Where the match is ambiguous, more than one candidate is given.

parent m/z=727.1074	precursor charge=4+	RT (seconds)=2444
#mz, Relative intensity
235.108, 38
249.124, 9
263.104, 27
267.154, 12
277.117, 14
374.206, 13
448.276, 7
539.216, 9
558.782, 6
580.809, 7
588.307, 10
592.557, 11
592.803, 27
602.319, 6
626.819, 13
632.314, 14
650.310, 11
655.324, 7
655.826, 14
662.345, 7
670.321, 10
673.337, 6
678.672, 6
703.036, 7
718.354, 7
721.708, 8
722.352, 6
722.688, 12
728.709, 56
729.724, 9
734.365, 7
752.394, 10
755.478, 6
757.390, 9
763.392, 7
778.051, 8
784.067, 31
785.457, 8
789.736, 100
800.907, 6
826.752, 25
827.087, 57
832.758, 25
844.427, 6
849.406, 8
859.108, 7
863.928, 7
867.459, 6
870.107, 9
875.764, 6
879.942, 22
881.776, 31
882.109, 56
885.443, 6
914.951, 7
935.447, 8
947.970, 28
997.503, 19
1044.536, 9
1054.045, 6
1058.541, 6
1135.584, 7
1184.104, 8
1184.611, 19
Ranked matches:
- DFFEPYLVHSFTIGHAGSDISHLTSK | 90%
Modified residues: none; Bonds covered: 12 of 25; Residues whose order the peaks leave open: D1-F2, H9-I13, H15-A16, G17-D19, I20-H22, L23-K26
Fragment matches: {"235.108": "a2", "263.104": "b2", "374.206": "PYL internal", "448.276": "y4", "539.216": "b4", "626.819": "y12++", "632.314": "y18+++", "655.324": "y13++", "703.036": "y20+++", "757.390": "y21+++", "785.457": "y7", "789.736": "y22+++", "832.758": "y23+++", "881.776": "y24+++", "882.109": "y24+++ 13C", "947.970": "y18++", "997.503": "y19++", "1044.536": "y10", "1054.045": "y20++", "1135.584": "y21++", "1184.104": "y22++", "1184.611": "y22++ 13C"}

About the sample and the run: This sample is of Flavobacterium sp. F52 origin. The sample: strain: DSM2064 (UW101); material: whole cells; medium: minimal A medium with glucose. Proteins were cut into peptides with trypsin. Tandem mass spectra were obtained on Orbitrap Fusion.